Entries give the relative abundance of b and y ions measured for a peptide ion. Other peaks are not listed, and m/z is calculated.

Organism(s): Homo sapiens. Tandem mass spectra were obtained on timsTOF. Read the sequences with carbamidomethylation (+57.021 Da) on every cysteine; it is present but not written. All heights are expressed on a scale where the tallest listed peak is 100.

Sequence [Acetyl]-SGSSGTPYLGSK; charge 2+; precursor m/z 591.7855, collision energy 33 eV
<peaks>
234.145=65% [y2]
274.103=46% [b3]
361.135=45% [b4]
404.250=88% [y4]
519.205=26% [b6]
567.314=34% [y5]
664.366=100% [y6]
765.414=38% [y7]
822.436=47% [y8]
892.405=26% [b9]
909.468=53% [y9]
1053.521=8% [y11]
</peaks>

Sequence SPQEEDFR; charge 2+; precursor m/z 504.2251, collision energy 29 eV
<peaks>
322.187=82% [y2]
437.214=78% [y3]
566.257=90% [y4]
686.263=95% [b6]
695.299=100% [y5]
823.358=87% [y6]
</peaks>

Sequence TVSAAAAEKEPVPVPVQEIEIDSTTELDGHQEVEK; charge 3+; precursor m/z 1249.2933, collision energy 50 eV
<peaks>
504.266=69% [y4]
632.325=100% [y5]
675.867=100% [b14^2]
701.346=73% [b8]
826.405=53% [y7]
829.441=42% [b9]
902.478=92% [b18^2]
1154.605=14% [b12]
1251.658=74% [b13]
</peaks>

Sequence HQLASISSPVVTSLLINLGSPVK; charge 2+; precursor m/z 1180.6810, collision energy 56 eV
<peaks>
246.181=60% [y2]
266.125=53% [b2]
343.234=71% [y3]
379.209=100% [b3]
430.266=43% [y4]
450.246=39% [b4]
487.287=91% [y5]
537.278=8% [b5]
600.372=61% [y6]
650.362=40% [b6]
714.414=42% [y7]
737.394=72% [b7]
824.426=39% [b8]
940.583=66% [y9]
1020.547=17% [b10]
1340.815=11% [y13]
1536.936=19% [y15]
</peaks>